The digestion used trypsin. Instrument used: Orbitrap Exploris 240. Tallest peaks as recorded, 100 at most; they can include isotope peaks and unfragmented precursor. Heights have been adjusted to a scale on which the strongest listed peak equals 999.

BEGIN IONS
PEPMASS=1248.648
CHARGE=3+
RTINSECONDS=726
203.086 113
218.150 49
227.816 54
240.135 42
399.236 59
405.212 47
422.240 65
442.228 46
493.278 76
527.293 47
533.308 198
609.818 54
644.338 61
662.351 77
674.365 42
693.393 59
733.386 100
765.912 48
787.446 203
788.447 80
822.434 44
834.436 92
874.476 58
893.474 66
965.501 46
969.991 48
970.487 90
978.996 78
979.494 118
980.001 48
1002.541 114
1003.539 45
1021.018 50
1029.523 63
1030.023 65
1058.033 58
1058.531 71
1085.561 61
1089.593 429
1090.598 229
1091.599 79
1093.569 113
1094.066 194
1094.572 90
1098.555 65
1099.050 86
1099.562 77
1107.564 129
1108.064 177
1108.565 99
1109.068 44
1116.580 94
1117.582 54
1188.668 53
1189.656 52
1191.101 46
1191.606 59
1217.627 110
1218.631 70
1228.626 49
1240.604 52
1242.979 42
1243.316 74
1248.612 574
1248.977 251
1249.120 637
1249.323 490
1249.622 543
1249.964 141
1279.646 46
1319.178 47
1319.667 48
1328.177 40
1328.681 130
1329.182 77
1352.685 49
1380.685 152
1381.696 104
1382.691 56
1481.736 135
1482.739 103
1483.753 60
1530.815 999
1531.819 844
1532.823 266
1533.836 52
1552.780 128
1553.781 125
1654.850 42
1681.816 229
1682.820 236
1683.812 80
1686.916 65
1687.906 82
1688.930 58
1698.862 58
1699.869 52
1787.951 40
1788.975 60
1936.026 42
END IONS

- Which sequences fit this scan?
  RIEQFLSQNTYTAEKFTGVPGSTVPVAETVAGFAK
Estimated confidence: 0.99

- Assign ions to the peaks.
  218.150 y2; 399.236 b3; 405.212 y4-NH3; 422.240 y4; 442.228 int(PGSTV); 493.278 y5; 527.293 b4; 674.365 b5; 693.393 y7; 765.912 y16^2+; 787.446 b6; 788.447 b6 iso1; 822.434 y8; 874.476 b7; 893.474 y9; 969.991 b16-H2O^2+; 970.487 b16-NH3^2+; 978.996 b16^2+; 979.494 b16^2+ iso1; 980.001 b16^2+ iso2; 1002.541 b8; 1003.539 b8 iso1; 1029.523 b17^2+; 1030.023 b17^2+ iso1; 1058.033 b18^2+; 1058.531 b18^2+ iso1; 1089.593 y11; 1090.598 y11 iso1; 1091.599 y11 iso2; 1098.555 b9-H2O; 1099.562 b9-H2O iso1; 1107.564 b19^2+; 1108.064 b19^2+ iso1; 1108.565 b19^2+ iso2; 1109.068 b19^2+ iso3; 1116.580 b9; 1117.582 b9 iso1; 1188.668 y12; 1217.627 b10; 1218.631 b10 iso1; 1242.979 precursor-NH3^3+; 1243.316 precursor-NH3^3+ iso1; 1319.178 b24-H2O^2+; 1328.177 b24^2+; 1380.685 b11; 1381.696 b11 iso1; 1382.691 b11 iso2; 1481.736 b12; 1482.739 b12 iso1; 1483.753 b12 iso2; 1530.815 y16; 1531.819 y16 iso1; 1532.823 y16 iso2; 1533.836 y16 iso3; 1552.780 b13; 1553.781 b13 iso1; 1681.816 b14; 1682.820 b14 iso1; 1683.812 b14 iso2; 1686.916 y18; 1687.906 y18 iso1; 1787.951 y19

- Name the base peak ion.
  At m/z 1530.815: y16, corresponding to the last 16 residues (PGSTVPVAETVAGFAK), charge 1+.

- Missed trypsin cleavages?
  2 found, after R1 and K15.

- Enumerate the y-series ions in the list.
  y2, y4, y5, y7, y8, y9, y11, y12, y16, y18 and y19.

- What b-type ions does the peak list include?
  b3, b4, b5, b6, b7, b8, b9, b10, b11, b12, b13, b14, b16, b17, b18, b19 and b24.